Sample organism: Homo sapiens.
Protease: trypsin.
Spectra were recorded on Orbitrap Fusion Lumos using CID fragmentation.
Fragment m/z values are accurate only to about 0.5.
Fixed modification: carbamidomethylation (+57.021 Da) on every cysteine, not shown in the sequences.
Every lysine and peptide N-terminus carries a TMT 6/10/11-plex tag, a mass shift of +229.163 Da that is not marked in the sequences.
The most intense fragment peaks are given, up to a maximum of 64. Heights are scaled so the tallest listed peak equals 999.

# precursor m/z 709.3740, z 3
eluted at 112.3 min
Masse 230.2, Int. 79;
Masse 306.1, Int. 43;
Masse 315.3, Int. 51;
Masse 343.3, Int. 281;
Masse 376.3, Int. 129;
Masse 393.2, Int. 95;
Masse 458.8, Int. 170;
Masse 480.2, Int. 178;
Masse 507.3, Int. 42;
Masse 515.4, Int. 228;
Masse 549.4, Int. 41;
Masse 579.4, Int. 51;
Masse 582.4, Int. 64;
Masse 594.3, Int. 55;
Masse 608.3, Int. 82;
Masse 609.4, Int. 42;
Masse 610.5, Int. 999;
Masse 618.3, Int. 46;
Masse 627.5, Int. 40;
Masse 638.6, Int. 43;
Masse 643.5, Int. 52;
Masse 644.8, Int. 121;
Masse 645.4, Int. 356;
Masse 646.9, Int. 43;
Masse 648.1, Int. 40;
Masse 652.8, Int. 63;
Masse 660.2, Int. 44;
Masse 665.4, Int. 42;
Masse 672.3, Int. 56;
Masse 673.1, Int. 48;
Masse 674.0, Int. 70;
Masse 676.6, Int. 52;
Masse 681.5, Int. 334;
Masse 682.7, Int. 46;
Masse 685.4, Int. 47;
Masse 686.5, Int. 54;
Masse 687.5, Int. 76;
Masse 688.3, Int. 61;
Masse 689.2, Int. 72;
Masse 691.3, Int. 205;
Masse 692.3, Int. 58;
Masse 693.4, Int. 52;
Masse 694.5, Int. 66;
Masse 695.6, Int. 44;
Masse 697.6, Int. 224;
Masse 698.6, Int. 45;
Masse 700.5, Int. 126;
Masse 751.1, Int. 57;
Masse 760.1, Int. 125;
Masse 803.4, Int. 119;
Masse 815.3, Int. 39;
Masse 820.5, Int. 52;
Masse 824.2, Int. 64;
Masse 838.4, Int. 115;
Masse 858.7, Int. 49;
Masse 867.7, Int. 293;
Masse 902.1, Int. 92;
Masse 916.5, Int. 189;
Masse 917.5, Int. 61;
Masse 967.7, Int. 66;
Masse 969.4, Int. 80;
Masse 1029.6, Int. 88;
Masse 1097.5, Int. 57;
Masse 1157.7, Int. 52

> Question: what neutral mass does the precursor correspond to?
Taking the proton mass 1.00728 off the m/z and then multiplying by 3 gives 2125.100 Da.

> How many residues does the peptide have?
16 residues in total.

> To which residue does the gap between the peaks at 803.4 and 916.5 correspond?
The gap is 113.1, which matches leucine or isoleucine (L/I), residue mass 113.1.

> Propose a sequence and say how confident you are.
- SELLMIIQMETQSSMR - high, 99%

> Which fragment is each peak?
{"306.1": "y2", "393.2": "y3", "458.8": "b6^2", "480.2": "y4", "515.4": "b7^2", "549.4": "y9^2", "579.4": "b8^2", "608.3": "y5", "609.4": "y5 isotope", "644.8": "b9^2", "672.3": "b4", "691.3": "y6-18", "700.5": "b10-18^2", "760.1": "b11^2", "803.4": "b5", "838.4": "y7", "867.7": "b13^2", "902.1": "b14-18^2", "916.5": "b6", "917.5": "b6 isotope", "969.4": "y8", "1029.6": "b7", "1097.5": "y9", "1157.7": "b8"}

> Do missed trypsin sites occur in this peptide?
None were missed.

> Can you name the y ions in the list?
y2, y3, y4, y5, y7, y8 and y9.

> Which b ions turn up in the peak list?
b4, b5, b6, b7, b8, b9, b11 and b13.

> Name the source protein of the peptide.
Importin-5 (IPO5, O00410), residues 91 to 106.